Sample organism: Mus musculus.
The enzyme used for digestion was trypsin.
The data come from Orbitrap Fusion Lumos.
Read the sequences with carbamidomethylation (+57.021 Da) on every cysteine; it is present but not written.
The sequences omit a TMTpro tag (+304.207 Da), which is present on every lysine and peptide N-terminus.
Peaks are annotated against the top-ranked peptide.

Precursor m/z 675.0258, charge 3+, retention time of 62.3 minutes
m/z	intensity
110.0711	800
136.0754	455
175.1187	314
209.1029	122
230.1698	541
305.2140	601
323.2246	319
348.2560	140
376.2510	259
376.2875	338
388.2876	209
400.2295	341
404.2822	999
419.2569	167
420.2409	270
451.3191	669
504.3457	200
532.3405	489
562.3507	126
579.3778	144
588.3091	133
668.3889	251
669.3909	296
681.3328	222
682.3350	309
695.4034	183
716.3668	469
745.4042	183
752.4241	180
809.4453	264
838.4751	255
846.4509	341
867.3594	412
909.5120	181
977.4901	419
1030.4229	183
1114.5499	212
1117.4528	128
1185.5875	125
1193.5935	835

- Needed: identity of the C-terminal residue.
  Lysine, symbol K.

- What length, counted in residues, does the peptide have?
  12 residues.

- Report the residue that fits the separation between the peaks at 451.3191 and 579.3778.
  Gap 128.0587: glutamine (Q), residue mass 128.0586.

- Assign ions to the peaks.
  [(451.3191, "y1"), (579.3778, "y2"), (838.4751, "y4"), (909.5120, "y5"), (404.2822, "b1"), (745.4042, "b4"), (846.4509, "b5"), (977.4901, "b6"), (1114.5499, "b7"), (1185.5875, "b8"), (562.3507, "y2-NH3"), (376.2875, "a1"), (110.0711, "immonium H"), (305.2140, "cleaved tag")]

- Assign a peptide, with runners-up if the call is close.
  1. VPEN(+0.98)TMHAMQQK	0.95

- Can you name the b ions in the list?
  b1, b4, b5, b6, b7 and b8.